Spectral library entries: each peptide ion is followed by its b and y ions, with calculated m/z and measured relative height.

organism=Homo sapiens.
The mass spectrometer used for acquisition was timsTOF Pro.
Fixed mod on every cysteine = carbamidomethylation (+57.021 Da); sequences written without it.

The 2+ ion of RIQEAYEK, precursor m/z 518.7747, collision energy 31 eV
- 398.251 62.89 [b3]
- 527.294 100.00 [b4]
- 598.331 78.03 [b5]
- 761.394 17.42 [b6]
- 767.357 56.05 [y6]
- 890.437 52.29 [b7]

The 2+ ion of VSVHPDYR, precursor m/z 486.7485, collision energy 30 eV
- 338.182 100.00 [y2]
- 423.235 22.61 [b4]
- 453.209 18.15 [y3]
- 550.262 83.20 [y4]
- 635.315 9.93 [b6]
- 687.321 72.27 [y5]
- 786.389 37.67 [y6]
- 873.421 20.54 [y7]

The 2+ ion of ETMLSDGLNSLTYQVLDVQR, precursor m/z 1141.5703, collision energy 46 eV
- 402.246 97.80 [y3]
- 475.222 84.62 [b4]
- 517.273 72.51 [y4]
- 630.357 67.04 [y5]
- 729.425 37.35 [y6]
- 734.303 72.51 [b7]
- 857.484 52.73 [y7]
- 961.430 39.55 [b9]
- 1020.547 100.00 [y8]
- 1121.595 48.34 [y9]
- 1321.711 45.04 [y11]

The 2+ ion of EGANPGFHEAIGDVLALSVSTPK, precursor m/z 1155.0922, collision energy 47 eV
- 372.151 90.09 [b4]
- 618.346 80.91 [y6]
- 673.294 43.51 [b7]
- 731.430 64.89 [y7]
- 802.467 16.80 [y8]
- 810.353 66.41 [b8]
- 939.396 100.00 [b9]
- 1010.433 67.92 [b10]
- 1186.668 28.25 [y12]
- 1370.789 14.50 [y14]
- 1394.634 43.51 [b14]
- 1499.832 6.87 [y15]

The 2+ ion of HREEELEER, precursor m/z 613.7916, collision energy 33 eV
- 304.162 50.34 [y2]
- 546.288 84.38 [y4]
- 552.253 64.55 [b4]
- 681.295 100.00 [b5]
- 794.379 35.45 [b6]
- 923.422 51.76 [b7]
- 933.416 30.49 [y7]
- 1052.464 58.15 [b8]